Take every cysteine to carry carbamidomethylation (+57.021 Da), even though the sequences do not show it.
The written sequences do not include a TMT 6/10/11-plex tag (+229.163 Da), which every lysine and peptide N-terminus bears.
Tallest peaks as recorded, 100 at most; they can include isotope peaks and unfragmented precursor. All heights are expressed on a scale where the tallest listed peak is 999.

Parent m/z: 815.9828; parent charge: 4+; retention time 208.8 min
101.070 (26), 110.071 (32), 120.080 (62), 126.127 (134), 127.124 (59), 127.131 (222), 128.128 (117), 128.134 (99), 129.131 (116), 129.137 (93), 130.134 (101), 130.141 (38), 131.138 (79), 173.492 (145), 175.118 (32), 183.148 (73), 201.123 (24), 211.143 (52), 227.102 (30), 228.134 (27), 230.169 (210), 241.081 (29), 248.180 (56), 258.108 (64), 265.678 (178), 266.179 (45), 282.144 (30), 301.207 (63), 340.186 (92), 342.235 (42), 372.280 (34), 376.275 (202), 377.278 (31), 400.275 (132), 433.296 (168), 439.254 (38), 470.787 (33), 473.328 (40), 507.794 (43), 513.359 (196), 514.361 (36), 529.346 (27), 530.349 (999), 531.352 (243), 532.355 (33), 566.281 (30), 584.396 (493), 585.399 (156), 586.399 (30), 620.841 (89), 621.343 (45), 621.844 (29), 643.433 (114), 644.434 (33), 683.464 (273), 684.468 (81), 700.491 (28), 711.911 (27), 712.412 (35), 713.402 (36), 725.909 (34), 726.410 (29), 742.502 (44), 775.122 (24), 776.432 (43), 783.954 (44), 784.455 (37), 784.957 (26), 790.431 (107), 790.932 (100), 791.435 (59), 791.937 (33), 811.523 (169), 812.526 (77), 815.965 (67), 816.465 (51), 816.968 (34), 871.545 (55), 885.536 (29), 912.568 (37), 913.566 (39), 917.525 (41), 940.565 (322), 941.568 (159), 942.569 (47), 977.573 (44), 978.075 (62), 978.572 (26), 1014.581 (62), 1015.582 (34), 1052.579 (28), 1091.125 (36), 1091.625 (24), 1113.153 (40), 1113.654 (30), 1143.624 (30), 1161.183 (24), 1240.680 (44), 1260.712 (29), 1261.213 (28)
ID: AVLAVQEPPSFVKEPEPLEVLPGK [secure]
Mods: only the fixed ones
Calculated mass: 3259.9040 Da
Precursor error: -0.6 ppm
Intensity explained: 78%
Backbone bonds with an ion: 14 of 23
Measured neutral mass: 3259.902 Da
Peaks accounted for: 376.28 y1 +K; 433.30 y2 +G; 530.35 y3 +P; 265.68 y3++; 643.43 y4 +L; 742.50 y5 +V; 871.55 y6 +E; 1161.18 y17++; 301.21 b1 +A; 400.28 b2 +V; 513.36 b3 +L; 584.40 b4 +A; 683.46 b5 +V; 811.52 b6 +Q; 940.57 b7 +E; 977.57 b14++; 372.28 a2; 912.57 a7; 183.15 internal-PL-CO; 211.14 internal-PL; 227.10 internal-EP; 228.13 internal-VQ; 258.11 internal-QE; 282.14 internal-PPS; 340.19 internal-EPL; 439.25 internal-PLEV; 566.28 internal-PEPLE; 713.40 internal-KEPE; 885.54 internal-PPSFVK; 917.53 internal-PSFVKE; 101.07 immonium Q; 120.08 immonium F; 230.17 intact tag; 126.13 reporter; 127.12 reporter; 127.13 reporter; 128.13 reporter; 128.13 reporter; 129.13 reporter; 129.14 reporter; 130.13 reporter; 130.14 reporter; 131.14 reporter; 266.18 y3++ M+1; 377.28 y1 M+1; 514.36 b3 M+1; 531.35 y3 M+1; 532.36 y3 M+2; 585.40 b4 M+1; 586.40 b4 M+2; 644.43 y4 M+1; 684.47 b5 M+1; 812.53 b6 M+1; 913.57 a7 M+1; 941.57 b7 M+1; 942.57 b7 M+2; 978.08 b14++ M+1; 978.57 b14++ M+2

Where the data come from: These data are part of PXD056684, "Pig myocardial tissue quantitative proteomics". Derived from Sus scrofa domesticus. Cleaved with trypsin. The spectra come from Orbitrap Fusion, and fragmentation was by HCD.